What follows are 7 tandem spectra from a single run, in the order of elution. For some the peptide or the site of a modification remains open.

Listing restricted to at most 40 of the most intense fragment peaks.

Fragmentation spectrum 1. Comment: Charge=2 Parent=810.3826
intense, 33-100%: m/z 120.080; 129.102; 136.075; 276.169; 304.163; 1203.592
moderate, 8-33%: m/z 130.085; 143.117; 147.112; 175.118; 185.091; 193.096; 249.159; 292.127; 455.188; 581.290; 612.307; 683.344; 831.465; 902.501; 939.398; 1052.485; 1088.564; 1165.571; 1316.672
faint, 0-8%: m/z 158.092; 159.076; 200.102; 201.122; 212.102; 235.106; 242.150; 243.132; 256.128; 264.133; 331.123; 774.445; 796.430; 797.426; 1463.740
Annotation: 147.112 y1 +K, 581.290 y5, 939.398 y8 +END, 1052.485 y9 +I, 1165.571 y10 +I, 292.127 b2 +(cam)-YA, 455.188 b3 +Y, 129.102 y1-H2O, 130.085 y1-NH3, 193.096 a1, 264.133 a2, 120.080 F immonium, 136.075 Y immonium
Assignment: (cam)-YAYIIENDGFTEK (0.65) / something else (0.35)

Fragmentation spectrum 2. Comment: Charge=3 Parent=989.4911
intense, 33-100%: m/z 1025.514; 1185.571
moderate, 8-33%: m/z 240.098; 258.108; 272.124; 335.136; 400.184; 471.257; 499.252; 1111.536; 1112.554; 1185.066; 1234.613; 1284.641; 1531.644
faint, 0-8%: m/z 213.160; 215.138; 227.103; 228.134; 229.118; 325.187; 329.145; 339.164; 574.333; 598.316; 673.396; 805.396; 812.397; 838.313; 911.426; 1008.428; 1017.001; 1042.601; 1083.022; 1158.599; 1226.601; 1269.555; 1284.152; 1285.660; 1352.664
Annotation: 574.333 y5, 673.396 y6 +V, 1042.601 y9 +LQQ, 805.396 y15^2+, 1025.514 y19^2+, 1083.022 y20^2+ +D, 1111.536 y21^2+ +G, 1185.066 y22^2+ +F, 1234.613 y23^2+ +V, 1284.152 y24^2+ +V, 272.124 b3 +AAE, 400.184 b4 +Q, 499.252 b5 +V, 598.316 b6 +V, 1017.001 y19-NH3^2+, 471.257 a5, 215.138 int. IT, 227.103 int. PE, 228.134 int. QV, 240.098 int. EQ-H2O, 258.108 int. EQ, 329.145 int. AEQ, 1185.571 y22^2+ iso1
Assignment: AAEQVVFGDPEITTGASNDLQQVTNIAR and a sodium ion in place of a proton (+21.982 Da), position not fixed by the fragments (0.40) / something else (0.60)

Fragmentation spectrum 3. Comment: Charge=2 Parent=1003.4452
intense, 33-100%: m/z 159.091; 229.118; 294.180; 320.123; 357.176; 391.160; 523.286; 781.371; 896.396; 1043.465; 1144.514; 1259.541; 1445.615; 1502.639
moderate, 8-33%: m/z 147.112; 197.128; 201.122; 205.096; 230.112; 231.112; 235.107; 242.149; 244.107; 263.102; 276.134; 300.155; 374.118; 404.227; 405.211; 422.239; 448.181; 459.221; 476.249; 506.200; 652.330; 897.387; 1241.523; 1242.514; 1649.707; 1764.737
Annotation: 147.112 y1 +K, 294.180 y2 +F, 422.239 y3 +Q, 523.286 y4 +T, 652.330 y5 +E, 781.371 y6 +E, 896.396 y7 +D, 1043.465 y8 +F, 1144.514 y9 +T, 1259.541 y10 +D, 1445.615 y11 +W, 1502.639 y12 +G, 1649.707 y13 +F, 1764.737 y14 +D, 242.149 b3 +GAI, 357.176 b4 +D, 404.227 y3-H2O, 405.211 y3-NH3, 1241.523 y10-H2O, 1242.514 y10-NH3, 201.122 int. ID-CO, 205.096 int. FG, 229.118 int. ID, 230.112 int. TQ, 235.107 int. DF-CO, 244.107 int. GW, 263.102 int. DF, 276.134 int. QF, 300.155 int. AID, 320.123 int. DFG, 374.118 int. DEE, 506.200 int. DFGW, 159.091 W immonium
Assignment: GAIDFGWDTFDEETQFK (0.99)

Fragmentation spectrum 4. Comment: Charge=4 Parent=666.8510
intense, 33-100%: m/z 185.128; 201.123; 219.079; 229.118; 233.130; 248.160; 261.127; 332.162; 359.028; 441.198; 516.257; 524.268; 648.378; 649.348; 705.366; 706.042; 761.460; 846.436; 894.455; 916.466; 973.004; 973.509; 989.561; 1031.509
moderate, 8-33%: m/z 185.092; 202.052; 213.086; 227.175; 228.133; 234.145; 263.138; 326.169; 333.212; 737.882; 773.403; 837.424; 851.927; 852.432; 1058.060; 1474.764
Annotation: none
Assignment: unidentified

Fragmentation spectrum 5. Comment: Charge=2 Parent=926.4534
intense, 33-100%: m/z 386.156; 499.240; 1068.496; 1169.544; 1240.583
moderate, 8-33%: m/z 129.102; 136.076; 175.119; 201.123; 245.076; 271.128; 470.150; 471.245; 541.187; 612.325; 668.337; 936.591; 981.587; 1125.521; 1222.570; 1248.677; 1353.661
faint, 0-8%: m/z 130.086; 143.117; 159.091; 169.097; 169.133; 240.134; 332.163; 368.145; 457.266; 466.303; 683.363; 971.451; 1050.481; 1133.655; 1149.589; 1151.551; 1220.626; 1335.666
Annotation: 175.119 y1 +R, 668.337 y6, 971.451 y9 +STD, 1068.496 y10 +P, 1169.544 y11 +T, 1240.583 y12 +A, 1353.661 y13 +L, 271.128 b2 +(fo)-IE, 386.156 b3 +D, 499.240 b4 +L, 612.325 b5 +L, 683.363 b6 +A, 1050.481 y10-H2O, 1222.570 y12-H2O, 1335.666 y13-H2O, 368.145 b3-H2O, 471.245 a4, 245.076 int. ED
Assignment: (fo)-IEDLLATPSTDTFSSAR (0.90)

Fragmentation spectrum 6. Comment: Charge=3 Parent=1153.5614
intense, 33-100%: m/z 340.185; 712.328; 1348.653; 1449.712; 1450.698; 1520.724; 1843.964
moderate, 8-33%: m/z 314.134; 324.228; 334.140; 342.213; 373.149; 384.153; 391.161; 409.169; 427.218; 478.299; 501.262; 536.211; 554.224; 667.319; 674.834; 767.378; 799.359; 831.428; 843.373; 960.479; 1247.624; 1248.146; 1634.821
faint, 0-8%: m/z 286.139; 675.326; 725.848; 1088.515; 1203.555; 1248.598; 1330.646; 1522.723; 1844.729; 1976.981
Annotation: 478.299 y4, 831.428 y7 +HTD, 960.479 y8 +E, 1348.653 y11 +PYQ, 674.834 y11^2+, 1449.712 y12 +T, 1520.724 y13 +A, 1843.964 y16 +PLL, 409.169 b4, 1330.646 y11-H2O, 334.140 b3-H2O, 391.161 b4-H2O, 554.224 b5-H2O, 667.319 b6-H2O, 314.134 int. SPE, 324.228 int. PLL, 340.185 int. PEL, 373.149 int. WAD, 384.153 int. YGY, 427.218 int. LSPE, 712.328 int. PELWAD
Assignment: STYGYLSPELWADMPLLATPYQEHTDFLAK with an M+1 precursor (0.90)

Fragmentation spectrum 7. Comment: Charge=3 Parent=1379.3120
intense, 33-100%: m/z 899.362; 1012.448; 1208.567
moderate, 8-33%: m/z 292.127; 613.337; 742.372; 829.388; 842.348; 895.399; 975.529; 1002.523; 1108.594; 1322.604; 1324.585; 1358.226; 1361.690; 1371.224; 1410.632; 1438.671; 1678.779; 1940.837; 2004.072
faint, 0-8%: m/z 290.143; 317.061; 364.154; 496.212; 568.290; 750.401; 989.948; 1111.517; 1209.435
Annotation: 290.143 y2 +DR, 842.348 y8, 899.362 y9 +G, 1012.448 y10 +I, 1111.517 y11 +V, 1208.567 y12 +P, 1940.837 y20, 1322.604 b12, 292.127 int. YQ, 613.337 int. PMTALV
Assignment: VVNTATMEFPMTALVEAYQVSN(deam)GNSASNPVIGGGSGYMDR (0.30) / VVNTATMEFPMTALVEAYQVSNGNSASN(deam)PVIGGGSGYMDR (0.15) / VVNTATMEFPMTALVEAYQVSNGN(deam)SASNPVIGGGSGYMDR (0.05) / VVNTATMEFPMTALVEAYQVSNGNSASNPVIGGGSGYMDR with an M+1 precursor (0.05) / something else (0.45)
The 1 Da shift has two readings: isotope or deamidation.

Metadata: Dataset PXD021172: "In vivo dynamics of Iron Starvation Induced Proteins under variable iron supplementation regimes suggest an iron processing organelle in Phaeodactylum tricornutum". The sample under study is from Phaeodactylum tricornutum. Sample details: material: cells. enzyme=trypsin. MS instrument: Q Exactive Plus.